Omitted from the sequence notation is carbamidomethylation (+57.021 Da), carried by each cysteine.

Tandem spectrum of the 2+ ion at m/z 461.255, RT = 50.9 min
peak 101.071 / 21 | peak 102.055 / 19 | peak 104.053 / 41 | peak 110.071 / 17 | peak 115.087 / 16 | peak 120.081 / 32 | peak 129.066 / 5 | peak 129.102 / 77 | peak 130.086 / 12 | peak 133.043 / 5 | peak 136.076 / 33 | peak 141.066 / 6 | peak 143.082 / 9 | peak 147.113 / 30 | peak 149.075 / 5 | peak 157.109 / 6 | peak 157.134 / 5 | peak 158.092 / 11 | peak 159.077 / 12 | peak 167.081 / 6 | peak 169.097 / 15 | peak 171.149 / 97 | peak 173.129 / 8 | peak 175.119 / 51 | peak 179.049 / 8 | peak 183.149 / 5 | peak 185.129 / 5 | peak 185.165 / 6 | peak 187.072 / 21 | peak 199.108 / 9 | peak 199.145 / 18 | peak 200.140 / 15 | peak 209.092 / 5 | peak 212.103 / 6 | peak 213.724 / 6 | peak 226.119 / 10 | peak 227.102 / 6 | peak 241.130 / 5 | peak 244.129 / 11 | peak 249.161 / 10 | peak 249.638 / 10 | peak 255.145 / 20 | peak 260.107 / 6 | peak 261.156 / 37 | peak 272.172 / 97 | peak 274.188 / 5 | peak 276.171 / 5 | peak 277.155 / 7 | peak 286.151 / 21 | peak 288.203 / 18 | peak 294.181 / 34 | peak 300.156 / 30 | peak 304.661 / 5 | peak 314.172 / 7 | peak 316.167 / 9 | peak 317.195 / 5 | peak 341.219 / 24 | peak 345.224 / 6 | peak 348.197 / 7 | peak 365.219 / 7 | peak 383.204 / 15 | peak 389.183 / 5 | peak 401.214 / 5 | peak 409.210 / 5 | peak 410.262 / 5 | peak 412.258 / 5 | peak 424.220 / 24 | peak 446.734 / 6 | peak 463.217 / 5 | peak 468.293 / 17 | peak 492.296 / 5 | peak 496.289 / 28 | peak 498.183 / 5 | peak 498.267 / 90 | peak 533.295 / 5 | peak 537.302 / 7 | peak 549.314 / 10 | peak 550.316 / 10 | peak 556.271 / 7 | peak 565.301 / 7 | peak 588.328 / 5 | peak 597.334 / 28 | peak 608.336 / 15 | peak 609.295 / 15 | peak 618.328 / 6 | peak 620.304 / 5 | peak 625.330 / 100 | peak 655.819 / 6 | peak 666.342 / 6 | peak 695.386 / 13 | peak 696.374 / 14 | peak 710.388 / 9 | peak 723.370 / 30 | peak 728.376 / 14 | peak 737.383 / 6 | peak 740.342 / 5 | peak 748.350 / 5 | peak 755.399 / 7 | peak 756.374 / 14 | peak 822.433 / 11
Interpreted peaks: 171.149 (a2); 129.102 (y1-18); 261.156 (y2); 136.076 (Y immonium); 147.113 (y1); 300.156 (internal DAL); 723.370 (y6); 424.220 (y3); 199.145 (b2); 608.336 (y5); 130.086 (y1-17); 822.433 (y7); 244.129 (y2-17); 314.172 (b3); 537.302 (y4); 463.217 (internal DALY)
Sequence: VVDALYNK
ID confidence: secure, 99%
Elemental formula: C42H68N10O13; Theoretical neutral mass: 920.4967 Da; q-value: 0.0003; Protein: PCI domain-containing protein (DPMN_065823, A0A9D3YX69); Position in protein: 526-533; Order not shown by the fragments: none

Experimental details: Material from Dreissena rostriformis bugensis was analysed. Sample details: material: digestive gland. Enzymatic digestion was performed using trypsin. The peptides were measured on Q Exactive HF-X.